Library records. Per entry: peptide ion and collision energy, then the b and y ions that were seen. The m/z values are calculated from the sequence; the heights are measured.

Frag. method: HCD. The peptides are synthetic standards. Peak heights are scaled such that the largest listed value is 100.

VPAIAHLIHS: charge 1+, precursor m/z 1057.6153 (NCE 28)
(243.109, 5.0%) = y2
(268.166, 3.0%) = b3
(356.193, 4.0%) = y3
(452.287, 10.0%) = b5
(469.277, 5.0%) = y4
(589.346, 43.0%) = b6
(606.336, 28.0%) = y5
(677.373, 14.0%) = y6
(702.430, 99.0%) = b7
(790.457, 8.0%) = y7
(815.514, 100.0%) = b8
(861.494, 5.0%) = y8
(952.573, 44.0%) = b9
(958.547, 5.0%) = y9

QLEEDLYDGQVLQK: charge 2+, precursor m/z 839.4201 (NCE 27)
(147.113, 20.0%) = y1
(242.150, 39.0%) = b2
(275.171, 24.0%) = y2
(371.193, 19.0%) = b3
(388.255, 34.0%) = y3
(487.324, 14.0%) = y4
(615.262, 11.0%) = b5
(615.382, 6.0%) = y5
(672.404, 34.0%) = y6
(728.346, 8.0%) = b6
(787.431, 86.0%) = y7
(891.409, 7.0%) = b7
(950.494, 100.0%) = y8
(1063.578, 29.0%) = y9
(1178.605, 25.0%) = y10
(1307.648, 22.0%) = y11
(1436.690, 32.0%) = y12
(1549.774, 4.0%) = y13

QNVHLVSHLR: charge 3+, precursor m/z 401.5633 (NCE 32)
(175.119, 35.0%) = y1
(213.135, 19.0%) = y3^2
(243.109, 3.0%) = b2
(256.651, 15.0%) = y4^2
(288.203, 35.0%) = y2
(306.185, 8.0%) = y5^2
(342.177, 3.0%) = b3
(362.727, 7.0%) = y6^2
(425.262, 29.0%) = y3
(431.256, 29.0%) = y7^2
(479.236, 6.0%) = b4
(480.791, 3.0%) = y8^2
(512.294, 100.0%) = y4
(537.812, 2.0%) = y9^2
(592.320, 2.0%) = b5
(611.362, 70.0%) = y5
(724.446, 39.0%) = y6
(861.505, 5.0%) = y7

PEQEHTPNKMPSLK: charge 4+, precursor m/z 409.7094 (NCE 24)
(147.113, 8.4%) = y1
(222.644, 21.7%) = y4^2
(227.103, 7.2%) = b2
(260.197, 9.6%) = y2
(288.165, 6.0%) = y5^2
(311.135, 13.3%) = b5^2
(347.229, 9.6%) = y3
(355.161, 2.4%) = b3
(361.659, 15.7%) = b6^2
(398.185, 12.0%) = b10^3
(444.282, 100.0%) = y4
(457.760, 16.9%) = y8^2
(467.207, 6.0%) = b8^2
(484.204, 4.8%) = b4
(497.242, 2.4%) = b13^3
(508.284, 7.2%) = y9^2
(513.593, 3.6%) = y13^3
(531.254, 26.5%) = b9^2
(575.322, 10.8%) = y5
(596.774, 4.8%) = b10^2
(621.263, 8.4%) = b5
(705.364, 2.4%) = y12^2
(722.310, 6.0%) = b6
(817.460, 2.4%) = y7
(933.406, 3.6%) = b8

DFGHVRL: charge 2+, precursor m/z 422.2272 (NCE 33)
(262.669, 33.0%) = y4^2
(263.103, 8.0%) = b2
(288.203, 11.0%) = y2
(291.180, 38.0%) = y5^2
(320.124, 1.0%) = b3
(356.680, 3.0%) = b6^2
(364.714, 18.0%) = y6^2
(387.271, 34.0%) = y3
(457.183, 3.0%) = b4
(524.330, 24.0%) = y4
(581.352, 100.0%) = y5
(728.420, 3.0%) = y6

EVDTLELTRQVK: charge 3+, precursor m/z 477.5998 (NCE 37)
(147.113, 34.1%) = y1
(229.118, 4.5%) = b2
(246.181, 9.1%) = y2
(316.198, 4.5%) = y5^2
(372.740, 20.5%) = y6^2
(374.240, 4.5%) = y3
(437.261, 38.6%) = y7^2
(493.803, 50.0%) = y8^2
(530.341, 13.6%) = y4
(544.327, 27.3%) = y9^2
(601.841, 27.3%) = y10^2
(631.389, 59.1%) = y5
(744.473, 86.4%) = y6
(873.515, 100.0%) = y7
(986.599, 22.7%) = y8
(1057.552, 2.3%) = b9

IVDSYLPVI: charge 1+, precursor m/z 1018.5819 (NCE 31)
(213.160, 20.0%) = b2
(231.170, 9.0%) = y2
(328.187, 19.0%) = b3
(328.223, 100.0%) = y3
(415.219, 34.0%) = b4
(441.307, 26.0%) = y4
(578.282, 64.0%) = b5
(691.366, 22.0%) = b6

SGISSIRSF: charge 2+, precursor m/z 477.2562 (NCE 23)
(145.061, 4.0%) = b2
(166.086, 49.0%) = y1
(253.118, 5.0%) = y2
(258.145, 29.0%) = b3
(345.177, 14.0%) = b4
(348.687, 2.0%) = y6^2
(405.229, 19.0%) = y7^2
(409.219, 8.0%) = y3
(432.209, 4.0%) = b5
(433.740, 3.0%) = y8^2
(522.303, 13.0%) = y4
(545.293, 3.0%) = b6
(609.336, 28.0%) = y5
(696.367, 100.0%) = y6
(701.394, 10.0%) = b7
(788.426, 2.0%) = b8
(809.452, 5.0%) = y7
(866.473, 2.0%) = y8

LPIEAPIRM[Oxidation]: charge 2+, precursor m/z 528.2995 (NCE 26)
(166.053, 2.0%) = y1
(211.144, 26.0%) = b2
(322.154, 1.0%) = y2
(324.228, 7.0%) = b3
(423.231, 4.0%) = y7^2
(445.777, 2.0%) = b8^2
(453.271, 8.0%) = b4
(471.758, 100.0%) = y8^2
(524.308, 7.0%) = b5
(532.291, 19.0%) = y4
(603.328, 14.0%) = y5
(732.371, 18.0%) = y6
(845.455, 13.0%) = y7
(942.508, 3.0%) = y8

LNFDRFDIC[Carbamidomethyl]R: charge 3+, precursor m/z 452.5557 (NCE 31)
(175.119, 8.0%) = y1
(228.134, 6.0%) = b2
(335.150, 7.0%) = y2
(433.719, 24.0%) = y6^2
(448.234, 22.0%) = y3
(491.232, 13.0%) = y7^2
(563.261, 6.0%) = y4
(564.766, 71.0%) = y8^2
(621.788, 100.0%) = y9^2
(710.329, 7.0%) = y5
(908.426, 3.0%) = b7

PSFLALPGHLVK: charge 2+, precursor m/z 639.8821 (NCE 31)
(147.113, 5.0%) = y1
(185.092, 27.0%) = b2
(246.181, 6.0%) = y2
(332.160, 38.0%) = b3
(359.265, 4.0%) = y3
(445.245, 17.0%) = b4
(460.753, 9.0%) = b9^2
(474.305, 1.0%) = y9^2
(496.324, 5.0%) = y4
(516.282, 25.0%) = b5
(517.295, 10.0%) = b10^2
(547.840, 2.0%) = y10^2
(553.346, 4.0%) = y5
(566.829, 1.0%) = b11^2
(591.356, 2.0%) = y11^2
(629.366, 9.0%) = b6
(650.398, 100.0%) = y6
(763.482, 33.0%) = y7
(834.520, 54.0%) = y8
(920.499, 3.0%) = b9
(947.604, 22.0%) = y9
(1033.583, 2.0%) = b10
(1094.672, 18.0%) = y10
(1132.651, 2.0%) = b11
(1181.704, 14.0%) = y11

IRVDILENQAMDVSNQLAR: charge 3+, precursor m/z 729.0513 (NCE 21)
(175.119, 14.6%) = y1
(246.156, 20.8%) = y2
(344.690, 2.1%) = y6^2
(359.240, 10.4%) = y3
(394.225, 6.2%) = y7^2
(420.253, 6.2%) = b7^2
(451.738, 4.2%) = y8^2
(477.274, 10.4%) = b8^2
(484.288, 4.2%) = b4
(487.299, 8.3%) = y4
(517.258, 20.8%) = y9^2
(541.304, 54.2%) = b9^2
(552.777, 8.3%) = y10^2
(576.822, 79.2%) = b10^2
(597.372, 12.5%) = b5
(601.342, 27.1%) = y5
(616.806, 6.2%) = y11^2
(642.342, 16.7%) = b11^2
(673.828, 8.3%) = y12^2
(688.374, 100.0%) = y6
(699.856, 62.5%) = b12^2
(710.456, 22.9%) = b6
(738.349, 4.2%) = y13^2
(749.390, 20.8%) = b13^2
(787.442, 29.2%) = y7
(792.906, 8.3%) = b14^2
(794.891, 2.1%) = y14^2
(839.499, 27.1%) = b7
(849.928, 4.2%) = b15^2
(902.469, 72.9%) = y8
(913.957, 6.2%) = b16^2
(953.541, 10.4%) = b8
(970.499, 10.4%) = b17^2
(1006.018, 6.2%) = b18^2
(1033.510, 58.3%) = y9
(1081.600, 12.5%) = b9
(1104.547, 27.1%) = y10
(1152.637, 18.8%) = b10
(1283.678, 4.2%) = b11
(1398.705, 4.2%) = b12